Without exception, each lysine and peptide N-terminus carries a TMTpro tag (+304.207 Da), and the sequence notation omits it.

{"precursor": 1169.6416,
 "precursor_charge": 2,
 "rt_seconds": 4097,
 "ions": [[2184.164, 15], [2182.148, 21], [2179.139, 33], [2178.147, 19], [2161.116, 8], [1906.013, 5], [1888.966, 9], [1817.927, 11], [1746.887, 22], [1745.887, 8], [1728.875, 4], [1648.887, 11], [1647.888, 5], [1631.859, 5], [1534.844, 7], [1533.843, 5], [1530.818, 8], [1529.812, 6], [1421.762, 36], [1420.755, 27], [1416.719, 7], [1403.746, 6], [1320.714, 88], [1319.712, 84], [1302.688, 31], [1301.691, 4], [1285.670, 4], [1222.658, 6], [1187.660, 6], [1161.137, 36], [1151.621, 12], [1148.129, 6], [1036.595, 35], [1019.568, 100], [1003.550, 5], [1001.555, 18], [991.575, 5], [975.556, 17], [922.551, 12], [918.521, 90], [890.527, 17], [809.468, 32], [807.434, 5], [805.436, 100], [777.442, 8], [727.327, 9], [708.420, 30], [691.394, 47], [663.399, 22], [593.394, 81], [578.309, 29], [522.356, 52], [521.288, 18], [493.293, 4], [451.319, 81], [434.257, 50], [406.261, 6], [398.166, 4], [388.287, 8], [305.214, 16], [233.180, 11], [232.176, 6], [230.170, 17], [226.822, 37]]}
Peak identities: y1+ +K = 451.319, y2+ +A = 522.356, y3+ +A = 593.394, y4+ +D = 708.420, y5+ +T = 809.468, y6+ +L = 922.551, y7+ +N = 1036.595, y8+ +D = 1151.621, y9+ +A = 1222.658, y10+ +P = 1319.712, y11+ +T = 1420.755, y12+ +I = 1533.843, y13+ +N = 1647.888, b1+ +E = 434.257, b2+ +S = 521.288, b3+ +G = 578.309, b4+ +L = 691.394, b5+ +N = 805.436, b6+ +I = 918.521, b7+ +T = 1019.568, b9+ +PA = 1187.660, b10+ +D = 1302.688, b11+ +N = 1416.719, b12+ +L = 1529.812, b14+ +TD = 1745.887, y10-H2O+ = 1301.691, b7-H2O+ = 1001.555, b10-NH3+ = 1285.670, a1+ = 406.261, a2+ = 493.293, a4+ = 663.399, a5+ = 777.442, a6+ = 890.527, a7+ = 991.575, parent-NH3++ = 1161.137, internal-PADN = 398.166, cleaved tag = 305.214, y10+ M+1 = 1320.714, y11+ M+1 = 1421.762, b12+ M+1 = 1530.818, y12+ M+1 = 1534.844
Peptide candidates:
#1 ESGLNITPADNLTDAAK, 0.99
Mods: only the fixed ones | Formula: C88[13C]14H170N22[15N]4O35 | Intensity explained: 81% | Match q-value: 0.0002 | Source protein: Succinate--CoA ligase [ADP-forming] subunit beta (sucC, Q6MGW1) | Position in protein: 363-379 | Organism: Bdellovibrio bacteriovorus | Precursor neutral mass: 2337.269 Da | Residues whose order the peaks leave open: none

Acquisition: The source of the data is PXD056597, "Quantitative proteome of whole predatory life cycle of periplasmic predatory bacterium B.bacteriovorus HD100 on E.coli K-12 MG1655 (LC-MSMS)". The analysed material came from Bdellovibrio bacteriovorus HD100. Digestion of the proteins employed trypsin. The measurements were made on Orbitrap Fusion Lumos.